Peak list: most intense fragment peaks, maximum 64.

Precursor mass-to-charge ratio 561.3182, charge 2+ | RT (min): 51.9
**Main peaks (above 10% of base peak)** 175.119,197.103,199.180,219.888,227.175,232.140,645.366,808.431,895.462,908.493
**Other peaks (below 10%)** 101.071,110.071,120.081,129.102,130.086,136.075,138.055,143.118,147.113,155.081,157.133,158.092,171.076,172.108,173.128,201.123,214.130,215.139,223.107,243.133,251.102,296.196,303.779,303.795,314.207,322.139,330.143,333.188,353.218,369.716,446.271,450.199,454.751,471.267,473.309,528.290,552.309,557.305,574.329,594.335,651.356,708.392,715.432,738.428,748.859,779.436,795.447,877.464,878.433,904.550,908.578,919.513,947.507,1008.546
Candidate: LISYAQLTGR, 99%
Modified residues: none | Calculated monoisotopic mass: 1120.6241 Da | Error: -2.0 ppm | Explained intensity: 68% | Species: Homo sapiens
Peaks accounted for:
immonium Q	101.071
immonium Y	136.075
y_1-NH3+	158.092
int. IS-CO	173.128
y_1+	175.119
a_2+	199.180
int. IS	201.123
y_2-H2O+	214.130
int. LT	215.139
int. SY-CO	223.107
b_2+	227.175
y_2+	232.140
int. SY	251.102
b_3-H2O+	296.196
b_3+	314.207
int. SYA	322.139
y_3+	333.188
y_4+	446.271
int. SYAQ	450.199
prec-H2O++	552.309
y_5-NH3+	557.305
y_5+	574.329
y_6+	645.366
y_7+	808.431
y_8-NH3+	878.433
y_8+	895.462
y_9+	1008.546

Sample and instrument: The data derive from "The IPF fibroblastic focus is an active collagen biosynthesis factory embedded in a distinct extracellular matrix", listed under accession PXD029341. Sampled organism(s): Homo sapiens. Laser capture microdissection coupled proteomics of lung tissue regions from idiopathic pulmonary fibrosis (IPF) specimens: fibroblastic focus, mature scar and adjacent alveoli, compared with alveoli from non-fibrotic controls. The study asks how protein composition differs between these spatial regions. Conditions of this sample: material: lung tissue, laser capture microdissected; clinical group: idiopathic pulmonary fibrosis. Digested with trypsin. MS2 spectra: HCD, acquired on Q Exactive HF.